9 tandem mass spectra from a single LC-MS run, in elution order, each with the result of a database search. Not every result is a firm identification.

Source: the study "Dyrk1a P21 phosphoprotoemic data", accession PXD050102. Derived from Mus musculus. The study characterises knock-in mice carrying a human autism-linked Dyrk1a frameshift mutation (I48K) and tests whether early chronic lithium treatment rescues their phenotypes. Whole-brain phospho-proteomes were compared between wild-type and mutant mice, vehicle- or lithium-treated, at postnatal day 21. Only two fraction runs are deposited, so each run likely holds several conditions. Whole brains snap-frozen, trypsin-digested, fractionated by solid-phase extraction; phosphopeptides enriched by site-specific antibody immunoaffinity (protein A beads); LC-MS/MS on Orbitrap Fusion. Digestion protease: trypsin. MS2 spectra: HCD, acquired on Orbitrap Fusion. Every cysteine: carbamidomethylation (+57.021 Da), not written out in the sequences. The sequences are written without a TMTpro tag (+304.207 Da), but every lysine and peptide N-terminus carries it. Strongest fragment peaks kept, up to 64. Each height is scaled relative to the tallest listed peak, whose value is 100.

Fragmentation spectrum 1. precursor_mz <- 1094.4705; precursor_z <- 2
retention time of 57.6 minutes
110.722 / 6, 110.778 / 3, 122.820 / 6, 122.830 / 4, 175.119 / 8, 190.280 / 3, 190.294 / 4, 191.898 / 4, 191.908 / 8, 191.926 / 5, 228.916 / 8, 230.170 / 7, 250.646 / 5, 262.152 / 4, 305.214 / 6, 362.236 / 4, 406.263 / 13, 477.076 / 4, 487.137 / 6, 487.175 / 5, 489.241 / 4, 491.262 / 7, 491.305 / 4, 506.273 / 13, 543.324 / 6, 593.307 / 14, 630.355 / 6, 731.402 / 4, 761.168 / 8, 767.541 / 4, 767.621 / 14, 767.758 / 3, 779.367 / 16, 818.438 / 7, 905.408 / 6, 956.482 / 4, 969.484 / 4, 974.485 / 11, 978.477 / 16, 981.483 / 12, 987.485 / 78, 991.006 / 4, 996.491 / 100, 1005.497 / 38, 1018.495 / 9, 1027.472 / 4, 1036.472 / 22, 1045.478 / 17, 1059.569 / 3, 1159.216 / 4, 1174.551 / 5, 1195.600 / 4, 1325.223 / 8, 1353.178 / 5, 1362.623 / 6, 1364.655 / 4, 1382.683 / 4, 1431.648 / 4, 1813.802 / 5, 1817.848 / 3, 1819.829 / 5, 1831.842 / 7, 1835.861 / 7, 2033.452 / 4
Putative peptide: THSTSSS[+79.9663]IGS[+79.9663]GESPFSR 0.60; or THSTSS[+79.9663]SIGS[+79.9663]GESPFSR 0.35
Protein match: Protein NDRG3 (Ndrg3, Q9QYF9)
Protein positions: 329-345
Peak annotations (top candidate):
175.119 → y1
262.152 → y2
305.214 → tag ion
406.263 → b1
489.241 → y4-NH3
506.273 → y4
543.324 → b2
593.307 → y5
630.355 → b3
731.402 → b4
779.367 → y7
818.438 → b5
905.408 → y9-H3PO4
974.485 → b7-H3PO4
1018.495 → y10-H3PO4
1045.478 → precursor-H3PO4(2+)

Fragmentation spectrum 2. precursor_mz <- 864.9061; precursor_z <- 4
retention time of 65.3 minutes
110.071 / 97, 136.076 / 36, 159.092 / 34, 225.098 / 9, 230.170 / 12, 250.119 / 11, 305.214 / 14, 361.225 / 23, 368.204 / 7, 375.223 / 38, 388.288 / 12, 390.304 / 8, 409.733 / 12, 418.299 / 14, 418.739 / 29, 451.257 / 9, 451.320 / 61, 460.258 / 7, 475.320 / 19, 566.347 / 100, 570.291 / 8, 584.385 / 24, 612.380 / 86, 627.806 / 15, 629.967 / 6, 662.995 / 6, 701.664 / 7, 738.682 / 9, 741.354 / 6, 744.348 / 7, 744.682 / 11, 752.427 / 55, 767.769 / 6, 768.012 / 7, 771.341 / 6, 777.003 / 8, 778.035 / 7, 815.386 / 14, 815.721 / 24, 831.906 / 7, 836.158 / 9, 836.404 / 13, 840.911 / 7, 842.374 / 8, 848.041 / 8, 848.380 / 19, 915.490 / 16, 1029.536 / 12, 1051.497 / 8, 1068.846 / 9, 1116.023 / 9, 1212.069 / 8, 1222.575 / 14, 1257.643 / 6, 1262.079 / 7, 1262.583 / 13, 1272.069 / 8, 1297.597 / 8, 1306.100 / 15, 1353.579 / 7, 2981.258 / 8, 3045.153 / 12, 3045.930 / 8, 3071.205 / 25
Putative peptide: IGHHSTSDDSS[+79.9663]AYRSVDEVNYWDK 0.45; or IGHHSTSDDS[+79.9663]SAYRSVDEVNYWDK 0.45; or IGHHSTSDDSSAYRS[+79.9663]VDEVNYWDK 0.10
Protein match: 2-oxoisovalerate dehydrogenase subunit alpha, mitochondrial (Bckdha, P50136)
Protein positions: 330-353
Peak annotations (top candidate):
110.071 → imm(H)
136.076 → imm(Y)
159.092 → imm(W)
225.098 → internal HS
305.214 → tag ion
368.204 → y3-NH3(2+)
375.223 → b4(2+)
390.304 → a1
409.733 → b5-H2O(2+)
418.299 → b1
418.739 → b5(2+)
451.320 → y1
460.258 → b6-H2O(2+)
475.320 → b2
566.347 → y2
570.291 → b8(2+)
584.385 → a3
612.380 → b3
627.806 → b9(2+)
741.354 → b12-H3PO4(2+)
752.427 → y3
777.003 → b18(3+)
848.041 → b20(3+)
848.380 → b20(3+)+i
915.490 → y4
1029.536 → y5
1051.497 → b17-H3PO4(2+)
1116.023 → b18-H3PO4(2+)
1222.575 → b20-H3PO4(2+)
1257.643 → y7
1262.079 → y19-H3PO4(2+)
1262.583 → y19-H3PO4(2+)+i

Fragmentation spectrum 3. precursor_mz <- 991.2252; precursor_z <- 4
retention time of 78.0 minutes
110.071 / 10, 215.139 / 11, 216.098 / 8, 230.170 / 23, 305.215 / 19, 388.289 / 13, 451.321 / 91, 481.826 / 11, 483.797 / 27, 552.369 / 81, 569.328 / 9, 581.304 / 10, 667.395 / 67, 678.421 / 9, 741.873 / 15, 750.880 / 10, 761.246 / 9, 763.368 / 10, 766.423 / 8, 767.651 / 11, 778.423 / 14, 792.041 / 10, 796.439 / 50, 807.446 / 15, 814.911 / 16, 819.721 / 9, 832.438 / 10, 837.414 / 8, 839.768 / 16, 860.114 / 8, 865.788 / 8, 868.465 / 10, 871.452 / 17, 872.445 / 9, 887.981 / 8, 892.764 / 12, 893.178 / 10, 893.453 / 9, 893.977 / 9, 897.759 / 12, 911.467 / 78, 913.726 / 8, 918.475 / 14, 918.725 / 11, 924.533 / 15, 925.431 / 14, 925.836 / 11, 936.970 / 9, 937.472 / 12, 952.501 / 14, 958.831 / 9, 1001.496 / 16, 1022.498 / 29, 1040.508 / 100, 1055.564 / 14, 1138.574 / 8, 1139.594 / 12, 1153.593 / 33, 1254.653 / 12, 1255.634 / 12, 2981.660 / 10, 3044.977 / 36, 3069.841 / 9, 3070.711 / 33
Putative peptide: RKS[+79.9663]SSS[+79.9663]VQLMESSESTNTTIEDEDTK 0.35; or RKS[+79.9663]SS[+79.9663]SVQLMESSESTNTTIEDEDTK 0.30; or RKS[+79.9663]S[+79.9663]SSVQLMESSESTNTTIEDEDTK 0.25
Protein match: Isoform Alpha KAP of Calcium/calmodulin-dependent protein kinase type II subunit alpha (Camk2a, P11798-2)
Protein positions: 41-66
Peak annotations (top candidate):
215.139 → internal TI
216.098 → internal TN
305.215 → tag ion
451.321 → y1
481.826 → b3-H3PO4(2+)
552.369 → y2
581.304 → b9(3+)
667.395 → y3
741.873 → b7-H2O(2+)
750.880 → b7(2+)
778.423 → y4-H2O
796.439 → y4
814.911 → b8(2+)
871.452 → b9(2+)
887.981 → b10-H3PO4(2+)
893.453 → y5-H2O
911.467 → y5
936.970 → b10(2+)
937.472 → b10(2+)+i
952.501 → b11-H3PO4(2+)
1001.496 → b11(2+)
1022.498 → y6-H2O
1040.508 → y6
1153.593 → y7
1254.653 → y8

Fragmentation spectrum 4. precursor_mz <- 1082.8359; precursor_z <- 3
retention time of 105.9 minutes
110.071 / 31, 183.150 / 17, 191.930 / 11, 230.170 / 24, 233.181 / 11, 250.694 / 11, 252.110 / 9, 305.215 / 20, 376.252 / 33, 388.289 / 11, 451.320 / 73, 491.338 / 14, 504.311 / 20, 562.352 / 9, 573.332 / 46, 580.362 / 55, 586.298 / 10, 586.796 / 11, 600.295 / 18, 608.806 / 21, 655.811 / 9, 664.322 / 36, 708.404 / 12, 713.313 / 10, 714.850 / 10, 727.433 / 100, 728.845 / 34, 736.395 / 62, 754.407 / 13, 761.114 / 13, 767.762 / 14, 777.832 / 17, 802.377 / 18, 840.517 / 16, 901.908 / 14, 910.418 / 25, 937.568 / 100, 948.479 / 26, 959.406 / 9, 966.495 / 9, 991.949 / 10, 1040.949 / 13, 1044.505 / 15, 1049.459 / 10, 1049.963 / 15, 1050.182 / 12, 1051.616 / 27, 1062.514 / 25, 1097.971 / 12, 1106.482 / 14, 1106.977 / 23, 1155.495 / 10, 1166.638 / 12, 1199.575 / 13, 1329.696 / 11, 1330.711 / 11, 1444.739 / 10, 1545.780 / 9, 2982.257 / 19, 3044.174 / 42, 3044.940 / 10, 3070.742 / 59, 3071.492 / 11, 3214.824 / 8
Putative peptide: AQS[+79.9663]YPDNHQEFTDYDNPIFEK 0.99
Molecular formula: C130[13C]14H207N30[15N]4O49P
Calculated monoisotopic mass: 3245.4840 Da
Share of listed intensity explained: 69%
Protein match: Mitogen-activated protein kinase kinase kinase 2 (Map3k2, Q61083)
Protein positions: 237-257
Order taken from the database: S3-Q9
Peak annotations:
110.071 → imm(H)
252.110 → internal NH
305.215 → tag ion
376.252 → b1
451.320 → y1
504.311 → b2
562.352 → y2-H2O
573.332 → b3-H3PO4
580.362 → y2
600.295 → b8-H3PO4(2+)
664.322 → b9-H3PO4(2+)
713.313 → b9(2+)
727.433 → y3
728.845 → b10-H3PO4(2+)
736.395 → b4-H3PO4
777.832 → b10(2+)
802.377 → b11-H3PO4(2+)
840.517 → y4
910.418 → b13-H3PO4(2+)
937.568 → y5
948.479 → b6-H3PO4
959.406 → b13(2+)
991.949 → b14-H3PO4(2+)
1049.459 → b15-H3PO4(2+)
1049.963 → b15-H3PO4(2+)+i
1050.182 → precursor-H3PO4(3+)
1051.616 → y6
1062.514 → b7-H3PO4
1106.482 → b16-H3PO4(2+)
1106.977 → b16-H3PO4(2+)+i
1166.638 → y7
1199.575 → b8-H3PO4
1329.696 → y8
1330.711 → y8+i
1444.739 → y9
1545.780 → y10

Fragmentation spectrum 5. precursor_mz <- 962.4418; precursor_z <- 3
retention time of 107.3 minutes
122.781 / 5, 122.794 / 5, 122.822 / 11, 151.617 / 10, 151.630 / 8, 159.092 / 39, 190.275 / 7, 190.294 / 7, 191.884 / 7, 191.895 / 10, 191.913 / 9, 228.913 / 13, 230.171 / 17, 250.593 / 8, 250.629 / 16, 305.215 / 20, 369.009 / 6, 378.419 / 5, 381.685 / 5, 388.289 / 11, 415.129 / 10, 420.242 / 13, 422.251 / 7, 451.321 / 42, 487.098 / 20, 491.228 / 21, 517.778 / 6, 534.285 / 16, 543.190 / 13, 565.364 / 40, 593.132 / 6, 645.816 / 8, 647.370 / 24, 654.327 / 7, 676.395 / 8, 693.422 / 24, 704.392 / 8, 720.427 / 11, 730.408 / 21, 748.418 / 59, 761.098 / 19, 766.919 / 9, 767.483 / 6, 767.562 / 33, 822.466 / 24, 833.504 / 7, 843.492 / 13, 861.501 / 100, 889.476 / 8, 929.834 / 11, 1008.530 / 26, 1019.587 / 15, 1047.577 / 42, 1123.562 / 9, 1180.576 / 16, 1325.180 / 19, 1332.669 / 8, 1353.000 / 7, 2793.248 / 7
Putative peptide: DNLTLWTS[+79.9663]DM[+15.9949]QGDGEEQNK 0.80; or DNLTLWT[+79.9663]SDM[+15.9949]QGDGEEQNK 0.20
Protein match: 14-3-3 protein epsilon (Ywhae, P62259)
Protein positions: 226-244
Peak annotations (top candidate):
159.092 → imm(W)
305.215 → tag ion
420.242 → b1
451.321 → y1
534.285 → b2
565.364 → y2
645.816 → y9-H2O(2+)
647.370 → b3
676.395 → y3-NH3
693.422 → y3
720.427 → a4
730.408 → b4-H2O
748.418 → b4
822.466 → y4
833.504 → a5
843.492 → b5-H2O
861.501 → b5
1008.530 → y6
1019.587 → a6
1047.577 → b6
1123.562 → y7
1180.576 → y8
1332.669 → b9-H3PO4

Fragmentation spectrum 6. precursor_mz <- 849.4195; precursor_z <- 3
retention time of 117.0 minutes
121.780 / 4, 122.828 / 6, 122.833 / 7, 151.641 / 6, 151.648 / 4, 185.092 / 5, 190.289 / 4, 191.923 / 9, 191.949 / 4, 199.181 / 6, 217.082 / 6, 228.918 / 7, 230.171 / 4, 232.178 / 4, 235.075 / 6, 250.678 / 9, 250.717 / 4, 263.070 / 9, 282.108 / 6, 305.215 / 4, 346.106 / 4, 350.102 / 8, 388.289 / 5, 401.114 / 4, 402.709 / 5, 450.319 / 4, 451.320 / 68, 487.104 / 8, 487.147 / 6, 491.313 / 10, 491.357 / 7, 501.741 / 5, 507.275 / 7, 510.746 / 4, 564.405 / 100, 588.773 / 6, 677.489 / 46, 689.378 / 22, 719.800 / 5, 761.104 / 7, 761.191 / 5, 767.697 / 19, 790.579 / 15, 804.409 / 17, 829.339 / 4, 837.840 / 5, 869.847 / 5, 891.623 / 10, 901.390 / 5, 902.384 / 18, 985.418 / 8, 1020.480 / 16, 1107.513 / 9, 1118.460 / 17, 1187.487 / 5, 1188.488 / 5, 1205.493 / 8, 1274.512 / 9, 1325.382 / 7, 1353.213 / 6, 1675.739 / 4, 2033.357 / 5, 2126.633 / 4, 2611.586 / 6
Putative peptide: S[+79.9663]DSLDTDSSM[+15.9949]DTTLILK 0.65; or SDS[+79.9663]LDTDSSM[+15.9949]DTTLILK 0.35
Protein match: Centrosomal protein of 170 kDa (Cep170, Q6A065)
Protein positions: 870-886
Peak annotations (top candidate):
217.082 → internal DT
235.075 → internal SM[+15.9949]
263.070 → internal M[+15.9949]D
305.215 → tag ion
350.102 → internal SM[+15.9949]D
451.320 → y1
564.405 → y2
677.489 → y3
689.378 → b4-H3PO4
790.579 → y4
804.409 → b5-H3PO4
891.623 → y5
902.384 → b5
985.418 → b6-H2O
1020.480 → b7-H3PO4
1107.513 → b8-H3PO4
1118.460 → b7
1187.487 → b8-H2O
1188.488 → b8-H2O+i
1205.493 → b8
1274.512 → b9-H2O

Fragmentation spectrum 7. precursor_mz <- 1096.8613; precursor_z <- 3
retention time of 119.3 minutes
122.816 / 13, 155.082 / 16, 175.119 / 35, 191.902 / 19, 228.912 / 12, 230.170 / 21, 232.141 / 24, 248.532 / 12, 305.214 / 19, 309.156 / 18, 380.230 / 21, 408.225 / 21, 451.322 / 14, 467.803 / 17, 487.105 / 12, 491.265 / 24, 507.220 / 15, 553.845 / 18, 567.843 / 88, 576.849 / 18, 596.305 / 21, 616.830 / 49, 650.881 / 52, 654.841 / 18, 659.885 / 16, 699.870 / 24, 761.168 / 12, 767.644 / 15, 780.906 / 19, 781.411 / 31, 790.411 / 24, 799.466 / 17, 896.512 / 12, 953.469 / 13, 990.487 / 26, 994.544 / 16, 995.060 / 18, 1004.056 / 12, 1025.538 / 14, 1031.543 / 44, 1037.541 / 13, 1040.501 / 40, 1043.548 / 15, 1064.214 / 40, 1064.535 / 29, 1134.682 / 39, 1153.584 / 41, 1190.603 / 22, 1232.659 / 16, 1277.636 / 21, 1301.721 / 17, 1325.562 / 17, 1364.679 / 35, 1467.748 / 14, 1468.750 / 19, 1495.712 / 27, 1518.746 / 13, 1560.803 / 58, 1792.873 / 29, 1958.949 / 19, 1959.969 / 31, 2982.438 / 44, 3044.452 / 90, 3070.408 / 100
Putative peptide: QKS[+79.9663]AEPS[+79.9663]PTVMSSSLGSNLSELDR 0.85
Molecular formula: C119[13C]14H226N32[15N]4O53P2S
Calculated monoisotopic mass: 3287.5643 Da
Share of listed intensity explained: 34%
Protein match: Paxillin (Pxn, Q8VI36)
Protein positions: 124-147
Order taken from the database: Q1-E5, P6-S7, P8-V10, S14-L15, G16-D23
Peak annotations:
175.119 → y1
305.214 → tag ion
467.803 → b3-H3PO4(2+)
567.843 → b5-H3PO4(2+)
616.830 → b5(2+)
699.870 → b7-H3PO4(2+)
990.487 → y9
1064.214 → precursor-H3PO4(3+)
1134.682 → b5-H3PO4
1190.603 → y11
1232.659 → b5
1277.636 → y12
1364.679 → y13
1495.712 → y14
1792.873 → y17
1958.949 → y19-H3PO4
1959.969 → y19-H3PO4+i
2982.438 → b22-NH3

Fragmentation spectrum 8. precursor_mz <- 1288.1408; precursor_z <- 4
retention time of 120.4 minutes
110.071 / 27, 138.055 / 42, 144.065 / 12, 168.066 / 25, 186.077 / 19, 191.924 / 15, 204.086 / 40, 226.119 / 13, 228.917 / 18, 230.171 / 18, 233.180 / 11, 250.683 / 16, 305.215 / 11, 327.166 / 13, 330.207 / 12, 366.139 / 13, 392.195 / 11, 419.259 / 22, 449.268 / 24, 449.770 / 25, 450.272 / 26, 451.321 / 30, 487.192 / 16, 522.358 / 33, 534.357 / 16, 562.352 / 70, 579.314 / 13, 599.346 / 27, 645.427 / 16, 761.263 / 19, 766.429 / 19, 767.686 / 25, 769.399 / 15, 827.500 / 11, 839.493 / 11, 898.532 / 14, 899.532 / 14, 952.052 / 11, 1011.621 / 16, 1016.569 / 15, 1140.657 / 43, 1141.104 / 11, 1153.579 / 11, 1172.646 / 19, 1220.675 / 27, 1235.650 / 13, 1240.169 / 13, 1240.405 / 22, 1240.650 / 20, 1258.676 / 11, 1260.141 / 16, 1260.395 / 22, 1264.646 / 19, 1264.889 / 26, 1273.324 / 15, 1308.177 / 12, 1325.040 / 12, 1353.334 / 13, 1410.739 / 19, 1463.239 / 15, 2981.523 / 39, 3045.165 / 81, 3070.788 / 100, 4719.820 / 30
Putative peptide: unassigned

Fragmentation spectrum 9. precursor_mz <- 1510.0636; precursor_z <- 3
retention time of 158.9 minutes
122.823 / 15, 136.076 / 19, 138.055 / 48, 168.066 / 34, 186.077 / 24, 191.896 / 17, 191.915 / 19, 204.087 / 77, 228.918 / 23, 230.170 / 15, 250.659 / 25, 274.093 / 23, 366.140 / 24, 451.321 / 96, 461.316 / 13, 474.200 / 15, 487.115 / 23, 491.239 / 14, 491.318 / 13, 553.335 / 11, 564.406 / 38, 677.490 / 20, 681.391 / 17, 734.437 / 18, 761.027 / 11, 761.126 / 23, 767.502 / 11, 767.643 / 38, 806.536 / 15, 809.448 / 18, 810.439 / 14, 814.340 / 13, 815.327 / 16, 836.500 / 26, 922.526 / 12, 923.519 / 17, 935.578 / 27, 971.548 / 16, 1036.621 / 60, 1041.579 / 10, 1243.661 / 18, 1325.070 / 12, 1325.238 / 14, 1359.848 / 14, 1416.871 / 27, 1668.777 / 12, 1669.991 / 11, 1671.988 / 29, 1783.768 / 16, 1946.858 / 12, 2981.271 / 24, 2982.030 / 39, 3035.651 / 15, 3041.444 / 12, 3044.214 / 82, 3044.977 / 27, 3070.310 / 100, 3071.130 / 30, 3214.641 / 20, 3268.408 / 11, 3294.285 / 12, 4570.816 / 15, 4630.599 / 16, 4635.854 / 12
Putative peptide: TFQQIQEEEDDDYPGSYS[+79.9663]PQDPSAGPLLTEELIK 0.50; or TFQQIQEEEDDDY[+79.9663]PGSYSPQDPSAGPLLTEELIK 0.15; or TFQQIQEEEDDDYPGS[+79.9663]YSPQDPSAGPLLTEELIK 0.15; or TFQQIQEEEDDDYPGSY[+79.9663]SPQDPSAGPLLTEELIK 0.10
Protein match: Regulation of nuclear pre-mRNA domain-containing protein 1B (Rprd1b, Q9CSU0)
Protein positions: 149-182
Peak annotations (top candidate):
136.076 → imm(Y)
451.321 → y1
553.335 → b2
564.406 → y2
677.490 → y3
681.391 → b3
806.536 → y4
809.448 → b4
836.500 → y13(2+)
922.526 → b5
935.578 → y5
1036.621 → y6
1359.848 → y9
1416.871 → y10
1671.988 → y13